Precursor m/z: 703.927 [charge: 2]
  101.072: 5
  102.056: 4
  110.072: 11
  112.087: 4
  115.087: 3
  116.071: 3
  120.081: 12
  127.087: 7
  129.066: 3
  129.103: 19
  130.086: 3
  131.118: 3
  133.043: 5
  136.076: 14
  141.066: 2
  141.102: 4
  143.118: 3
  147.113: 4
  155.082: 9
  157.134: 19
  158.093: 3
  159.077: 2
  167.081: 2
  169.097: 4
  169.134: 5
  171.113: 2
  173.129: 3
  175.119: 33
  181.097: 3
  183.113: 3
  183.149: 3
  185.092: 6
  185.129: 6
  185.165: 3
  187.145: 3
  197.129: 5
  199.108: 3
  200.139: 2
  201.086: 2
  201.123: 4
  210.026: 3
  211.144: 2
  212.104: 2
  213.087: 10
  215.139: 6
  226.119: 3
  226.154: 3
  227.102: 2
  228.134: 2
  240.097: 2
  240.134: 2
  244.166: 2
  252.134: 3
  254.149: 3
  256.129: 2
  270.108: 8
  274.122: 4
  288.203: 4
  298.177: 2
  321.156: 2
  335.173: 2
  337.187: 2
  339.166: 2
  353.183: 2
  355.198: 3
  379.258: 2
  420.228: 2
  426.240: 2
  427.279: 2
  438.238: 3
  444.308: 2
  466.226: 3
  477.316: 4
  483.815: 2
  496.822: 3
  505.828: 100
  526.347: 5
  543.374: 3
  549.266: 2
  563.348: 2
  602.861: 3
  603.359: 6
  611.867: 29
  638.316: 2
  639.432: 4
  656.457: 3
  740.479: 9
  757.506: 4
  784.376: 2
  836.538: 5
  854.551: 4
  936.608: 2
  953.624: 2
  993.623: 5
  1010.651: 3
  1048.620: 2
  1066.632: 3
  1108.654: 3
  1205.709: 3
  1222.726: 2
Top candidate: ALPDGPVTIVIRR
Confidence: 0.99
Modified residues: none
Chemical formula: C63H111N19O17
Theoretical neutral mass: 1405.8405 Da
Protein match: Pro-interleukin-16 (IL16, Q14005)
Order not fixed by the main ion series: A1-L2, P6-V7, I11-R12
Annotated peaks: 112.087 is imm R-NH3 | 127.087 is internal GP-CO | 155.082 is internal GP | 157.134 is a2 | 158.093 is y1-NH3 | 169.134 is internal PV-CO | 173.129 is internal VT-CO | 175.119 is y1 | 183.113 is internal VT-H2O | 183.149 is internal LP-CO | 185.092 is internal PD-CO | 185.129 is b2 | 187.145 is internal TI-CO | 197.129 is internal PV | 201.123 is internal VT | 211.144 is internal LP | 213.087 is internal PD | 215.139 is internal TI | 254.149 is internal GPV | 270.108 is internal PDG | 298.177 is internal PVT | 355.198 is internal GPVT | 379.258 is y6²⁺ | 427.279 is y3-NH3 | 444.308 is y3 | 477.316 is y8²⁺ | 496.822 is y9-H2O²⁺ | 505.828 is y9²⁺ | 526.347 is y4-NH3 | 543.374 is y4 | 563.348 is y10²⁺ | 602.861 is y11-H2O²⁺ | 603.359 is y11-NH3²⁺ | 611.867 is y11²⁺ | 639.432 is y5-NH3 | 656.457 is y5 | 740.479 is y6-NH3 | 757.506 is y6 | 936.608 is y8-NH3 | 953.624 is y8 | 993.623 is y9-NH3 | 1010.651 is y9 | 1108.654 is y10-NH3 | 1205.709 is y11-NH3 | 1222.726 is y11

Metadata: Species: Homo sapiens. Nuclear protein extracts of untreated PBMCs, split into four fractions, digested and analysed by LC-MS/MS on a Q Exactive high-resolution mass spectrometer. Sample conditions: material: peripheral blood mononuclear cells; treatment: untreated control; extract: nuclear proteins; method: Q Exactive LC-MS/MS. Digestion: trypsin. Ions fragmented via HCD.